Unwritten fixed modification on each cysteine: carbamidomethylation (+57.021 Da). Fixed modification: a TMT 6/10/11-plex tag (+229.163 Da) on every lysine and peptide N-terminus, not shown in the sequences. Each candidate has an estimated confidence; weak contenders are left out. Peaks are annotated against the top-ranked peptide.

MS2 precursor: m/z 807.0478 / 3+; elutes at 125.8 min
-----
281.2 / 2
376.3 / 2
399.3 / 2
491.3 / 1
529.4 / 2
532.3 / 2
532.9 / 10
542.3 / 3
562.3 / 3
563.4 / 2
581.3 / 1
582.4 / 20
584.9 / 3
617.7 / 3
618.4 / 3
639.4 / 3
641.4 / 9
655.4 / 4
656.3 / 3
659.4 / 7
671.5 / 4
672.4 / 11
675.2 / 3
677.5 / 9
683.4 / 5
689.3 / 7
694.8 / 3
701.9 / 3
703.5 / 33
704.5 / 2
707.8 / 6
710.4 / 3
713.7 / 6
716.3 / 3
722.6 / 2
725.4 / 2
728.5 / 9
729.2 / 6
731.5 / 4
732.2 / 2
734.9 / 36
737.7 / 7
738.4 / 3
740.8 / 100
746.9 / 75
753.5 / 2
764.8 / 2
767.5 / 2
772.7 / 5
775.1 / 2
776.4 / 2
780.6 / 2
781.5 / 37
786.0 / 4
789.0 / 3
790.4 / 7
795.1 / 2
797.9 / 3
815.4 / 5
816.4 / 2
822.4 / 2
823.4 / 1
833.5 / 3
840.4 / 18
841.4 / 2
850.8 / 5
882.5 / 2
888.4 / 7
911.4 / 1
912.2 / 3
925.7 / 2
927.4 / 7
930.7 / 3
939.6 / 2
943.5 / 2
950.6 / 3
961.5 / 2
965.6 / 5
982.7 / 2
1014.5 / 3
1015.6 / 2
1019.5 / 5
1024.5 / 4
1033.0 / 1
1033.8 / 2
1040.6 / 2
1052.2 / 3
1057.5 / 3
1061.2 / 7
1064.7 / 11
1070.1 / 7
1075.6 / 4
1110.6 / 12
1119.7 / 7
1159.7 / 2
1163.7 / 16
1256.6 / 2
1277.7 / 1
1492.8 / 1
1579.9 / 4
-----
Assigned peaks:
mz,ion
542.3,y4+
840.4,y7+ +PSN
927.4,y8+ +S
1014.5,y9+ +S
1256.6,y11+ +NQ
965.6,b6+
1064.7,b7+ +V
532.9,b7++
1163.7,b8+ +V
582.4,b8++
703.5,b10++ +NQ
1492.8,b11+ +S
746.9,b11++
1579.9,b12+ +S
939.6,b15++ +PSN
1019.5,b16++ +C
1070.1,b17++ +T
1119.7,b18++ +V
781.5,b12-H2O++
1110.6,b18-H2O++
841.4,y7+ isotope
1015.6,y9+ isotope
Putative IDs:
1) QLSYDEVVNQSSPSNCTVY, 0.90
Chemical formula: C100[13C]4H160N25[15N]O38S
Monoisotopic mass: 2418.1212 Da
Precursor error: +0.1 ppm
Share of listed intensity explained: 42%
Backbone bonds with an ion: 10 of 18
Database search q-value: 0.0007
Protein's organism: Homo sapiens
Neutral mass: 2418.122 Da
Specificity: one end was not made by the enzyme
Order taken from the database: Q1-E6, N9-Q10, P13-N15

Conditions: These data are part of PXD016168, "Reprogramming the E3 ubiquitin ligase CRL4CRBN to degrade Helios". This one is from Homo sapiens. The sample: run type: fraction series; strain: Jurkat; material: cells; health: T-cell acute lymphoblastic leukemia cell line; time: 4 hours; tmt channels: vehicle (DMSO) x3, ALV1 1 µM, ALV2 1 µM; fraction: 17. Proteins were digested with trypsin. MS2 spectra: CID, acquired on Orbitrap Fusion Lumos. Fragment masses are of low resolution, good to about 0.5 m/z.